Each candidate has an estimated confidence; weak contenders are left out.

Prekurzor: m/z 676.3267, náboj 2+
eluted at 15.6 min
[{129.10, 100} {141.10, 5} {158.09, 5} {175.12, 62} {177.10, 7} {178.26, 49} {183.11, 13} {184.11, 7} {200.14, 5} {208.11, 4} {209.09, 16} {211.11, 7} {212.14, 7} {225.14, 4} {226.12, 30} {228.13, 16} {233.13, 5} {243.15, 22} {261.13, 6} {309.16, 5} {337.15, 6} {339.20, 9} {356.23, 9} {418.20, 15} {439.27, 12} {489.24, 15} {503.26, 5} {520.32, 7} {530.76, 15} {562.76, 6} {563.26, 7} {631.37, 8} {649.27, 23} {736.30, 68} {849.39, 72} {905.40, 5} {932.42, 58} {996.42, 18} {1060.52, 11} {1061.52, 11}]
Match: INKM(ox)LSC(cam)AGADR
Reliability: very high, 99%
PTMs: oxidation on M4 and carbamidomethylation on C7
Molecular formula: C53H94N18O19S2
Calculated mass: 1350.6384 Da
Precursor error: +0.3 ppm
Matched intensity: 64%
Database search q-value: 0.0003
Measured neutral mass: 1350.639 Da
Order taken from the database: I1-N2, G9-D11
Fragment annotation:
m/z 175.12: y1
m/z 418.20: y4
m/z 489.24: y5
m/z 649.27: y6
m/z 736.30: y7
m/z 849.39: y8
m/z 996.42: y9
m/z 562.76: y10^2
m/z 228.13: b2
m/z 356.23: b3
m/z 503.26: b4
m/z 158.09: y1-17
m/z 932.42: y9-64
m/z 1060.52: y10-64
m/z 530.76: y10-64^2
m/z 211.11: b2-17
m/z 339.20: b3-17
m/z 439.27: b4-64
m/z 200.14: a2
m/z 233.13: int(M(ox)L-28)
m/z 243.15: int(NK)
m/z 261.13: int(M(ox)L)
m/z 563.26: y10^2 13C
m/z 1061.52: y10-64 13C

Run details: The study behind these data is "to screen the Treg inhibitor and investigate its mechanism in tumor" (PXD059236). Material from Homo sapiens was analysed. Sample details: strain: HEK293T expressing RUNX1-Clu-Myc; genotype: overexpression of RUNX1-Clu-Myc; treatment: MG132 then Lanatoside C; dose: MG132 5 µM; time: MG132 1 h, then Lanatoside C 6 h. The protease here was trypsin. Measured on Orbitrap Fusion Lumos (HCD).